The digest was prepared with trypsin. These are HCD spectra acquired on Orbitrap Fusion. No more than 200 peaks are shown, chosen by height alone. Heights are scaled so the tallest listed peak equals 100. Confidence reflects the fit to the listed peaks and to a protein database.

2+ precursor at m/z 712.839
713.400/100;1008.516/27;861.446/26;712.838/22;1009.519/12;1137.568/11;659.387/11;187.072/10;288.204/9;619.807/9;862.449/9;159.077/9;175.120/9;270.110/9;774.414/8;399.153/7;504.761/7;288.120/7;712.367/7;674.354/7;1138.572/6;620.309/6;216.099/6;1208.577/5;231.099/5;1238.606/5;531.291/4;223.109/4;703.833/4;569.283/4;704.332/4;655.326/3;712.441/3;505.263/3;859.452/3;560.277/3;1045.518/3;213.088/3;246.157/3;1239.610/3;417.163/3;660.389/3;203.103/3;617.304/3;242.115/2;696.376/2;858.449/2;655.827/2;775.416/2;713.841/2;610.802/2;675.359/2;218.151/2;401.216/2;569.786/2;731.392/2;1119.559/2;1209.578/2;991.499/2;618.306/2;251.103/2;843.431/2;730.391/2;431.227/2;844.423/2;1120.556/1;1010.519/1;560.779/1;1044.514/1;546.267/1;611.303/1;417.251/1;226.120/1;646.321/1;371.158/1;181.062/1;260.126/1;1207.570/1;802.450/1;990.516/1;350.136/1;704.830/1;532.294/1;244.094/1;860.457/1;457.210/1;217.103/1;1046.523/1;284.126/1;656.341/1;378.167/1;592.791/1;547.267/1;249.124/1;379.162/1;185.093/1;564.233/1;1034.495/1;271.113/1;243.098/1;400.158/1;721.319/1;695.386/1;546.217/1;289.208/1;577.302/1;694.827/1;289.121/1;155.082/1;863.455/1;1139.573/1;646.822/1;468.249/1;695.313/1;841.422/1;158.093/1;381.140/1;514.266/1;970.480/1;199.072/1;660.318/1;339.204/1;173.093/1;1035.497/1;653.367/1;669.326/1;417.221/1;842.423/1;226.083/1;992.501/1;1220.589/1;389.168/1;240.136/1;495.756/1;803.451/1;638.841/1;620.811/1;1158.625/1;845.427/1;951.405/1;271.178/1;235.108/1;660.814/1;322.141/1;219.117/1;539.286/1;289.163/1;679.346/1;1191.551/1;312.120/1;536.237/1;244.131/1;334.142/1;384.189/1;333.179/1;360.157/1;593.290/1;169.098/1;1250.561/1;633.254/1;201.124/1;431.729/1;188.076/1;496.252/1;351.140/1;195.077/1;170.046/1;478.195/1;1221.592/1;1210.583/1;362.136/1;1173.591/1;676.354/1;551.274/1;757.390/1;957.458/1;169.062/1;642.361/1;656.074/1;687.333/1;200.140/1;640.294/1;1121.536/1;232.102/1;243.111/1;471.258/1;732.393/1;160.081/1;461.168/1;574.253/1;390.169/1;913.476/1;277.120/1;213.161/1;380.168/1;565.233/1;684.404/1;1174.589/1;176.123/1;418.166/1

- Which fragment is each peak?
  155.082 -> int AT-H2O, 158.093 -> y1-NH3, 159.077 -> a2, 160.081 -> a2 iso1, 169.062 -> b2-H2O, 173.093 -> int AT, 175.120 -> y1, 176.123 -> y1 iso1, 187.072 -> b2, 188.076 -> b2 iso1, 203.103 -> int TE-CO, 213.088 -> int TE-H2O, 216.099 -> int NE-CO, 217.103 -> int NE-CO iso1, 226.083 -> int NE-H2O, 231.099 -> int TE, 232.102 -> int TE iso1, 235.108 -> int FS, 244.094 -> int NE, 244.131 -> int DK, 249.124 -> int EF-CO, 260.126 -> a3, 270.110 -> b3-H2O, 271.113 -> b3-H2O iso1, 271.178 -> y2-NH3, 277.120 -> int EF, 288.120 -> b3, 288.204 -> y2, 289.121 -> b3 iso1, 289.208 -> y2 iso1, 350.136 -> int FSD, 351.140 -> int FSD iso1, 360.157 -> int TEF-H2O, 378.167 -> int TEF, 389.168 -> a4, 399.153 -> b4-H2O, 400.158 -> b4-H2O iso1, 417.163 -> b4, 417.251 -> y3, 418.166 -> b4 iso1, 431.227 -> y7²⁺, 431.729 -> y7²⁺ iso1, 495.756 -> y8-H2O²⁺, 504.761 -> y8²⁺, 505.263 -> y8²⁺ iso1, 514.266 -> y4-NH3, 531.291 -> y4, 532.294 -> y4 iso1, 536.237 -> a5, 546.217 -> b5-H2O, 560.277 -> y9-H2O²⁺, 560.779 -> y9-H2O²⁺ iso1, 564.233 -> b5, 565.233 -> b5 iso1, 569.283 -> y9²⁺, 569.786 -> y9²⁺ iso1, 610.802 -> y10-H2O²⁺, 611.303 -> y10-H2O²⁺ iso1, 619.807 -> y10²⁺, 620.309 -> y10²⁺ iso1, 620.811 -> y10²⁺ iso2, 633.254 -> b6-H2O, 642.361 -> y5-NH3, 646.321 -> y11-H2O²⁺, 646.822 -> y11-H2O²⁺ iso1, 655.326 -> y11²⁺, 655.827 -> y11²⁺ iso1, 659.387 -> y5, 660.389 -> y5 iso1, 703.833 -> parent-H2O²⁺, 704.332 -> parent-H2O²⁺ iso1, 704.830 -> parent-H2O²⁺ iso2, 712.838 -> parent²⁺, 757.390 -> y6-NH3, 774.414 -> y6, 775.416 -> y6 iso1, 843.431 -> y7-H2O, 844.423 -> y7-NH3, 845.427 -> y7-NH3 iso1, 861.446 -> y7, 862.449 -> y7 iso1, 863.455 -> y7 iso2, 1008.516 -> y8, 1009.519 -> y8 iso1, 1010.519 -> y8 iso2, 1137.568 -> y9, 1138.572 -> y9 iso1, 1139.573 -> y9 iso2, 1220.589 -> y10-H2O, 1221.592 -> y10-H2O iso1, 1238.606 -> y10, 1239.610 -> y10 iso1, 1250.561 -> b11

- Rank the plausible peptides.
  DATEFSDKNEIR
Probability correct: 99%
Not ruled out: none in contention

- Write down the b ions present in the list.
  b2, b3, b4, b5 and b11.